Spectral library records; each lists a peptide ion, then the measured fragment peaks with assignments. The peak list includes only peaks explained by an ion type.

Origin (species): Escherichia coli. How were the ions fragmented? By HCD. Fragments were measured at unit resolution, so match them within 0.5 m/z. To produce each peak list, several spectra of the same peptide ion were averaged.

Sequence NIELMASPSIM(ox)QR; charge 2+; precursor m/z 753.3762
200.2/66 <a2>
228.1/87 <b2>
286.2/27 <y2-NH3>
357.2/76 <b3>
358.3/20 <b3 M+1>
432.3/19 <y3-H2O>
450.2/27 <y3>
470.3/31 <b4>
545.4/51 <y4-H2O>
546.3/23 <y4-H2O M+1>
747.4/100 <y6>
748.4/43 <y6 M+1>
834.4/76 <y7>
835.4/42 <y7 M+1>
905.5/87 <y8>
906.4/39 <y8 M+1>
1036.6/40 <y9>
1149.6/49 <y10>
1150.6/39 <y10 M+1>
1278.7/46 <y11>
Confidence in the match: 0.99